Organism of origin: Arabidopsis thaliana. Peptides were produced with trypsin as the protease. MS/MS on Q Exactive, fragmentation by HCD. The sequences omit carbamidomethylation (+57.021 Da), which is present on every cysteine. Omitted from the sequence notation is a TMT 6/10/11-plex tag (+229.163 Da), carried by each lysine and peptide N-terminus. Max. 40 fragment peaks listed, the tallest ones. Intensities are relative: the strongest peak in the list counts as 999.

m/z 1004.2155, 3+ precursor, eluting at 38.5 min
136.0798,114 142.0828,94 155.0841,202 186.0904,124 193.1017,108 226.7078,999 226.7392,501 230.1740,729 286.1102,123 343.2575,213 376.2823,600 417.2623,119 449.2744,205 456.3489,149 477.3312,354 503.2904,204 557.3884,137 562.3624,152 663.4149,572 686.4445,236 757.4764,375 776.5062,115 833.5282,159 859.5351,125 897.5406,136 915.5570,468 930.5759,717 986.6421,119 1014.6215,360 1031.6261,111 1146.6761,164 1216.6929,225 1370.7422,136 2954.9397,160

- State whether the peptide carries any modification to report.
  None to report.

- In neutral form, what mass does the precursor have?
  3009.625 Da, the result of (m/z minus 1.00728) times 3.

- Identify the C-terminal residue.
  It is lysine (K).

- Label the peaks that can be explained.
  Y immonium	136.0798
internal-PG	155.0841
internal-QG	186.0904
intact tag	230.1740
b1	343.2575
y1	376.2823
y5²⁺	417.2623
b2	456.3489
y2	477.3312
b3	557.3884
y3	663.4149
b4	686.4445
b5	757.4764
y4	776.5062
y5	833.5282
b7-H2O	897.5406
b7	915.5570
y6	930.5759
b8	1014.6215
y7	1031.6261
y8	1146.6761
b10	1216.6929
b12-H2O	1370.7422

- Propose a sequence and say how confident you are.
  LITEATGVSDTAQGYQDTPGIWTK
Certainty: firm
Other candidates: n/a

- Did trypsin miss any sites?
  None present.

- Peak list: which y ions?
  y1, y2, y3, y4, y5, y6, y7 and y8.

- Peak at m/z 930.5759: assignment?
  What appears at m/z 930.5759 is y6, namely the last 6 residues (PGIWTK), charge 1+.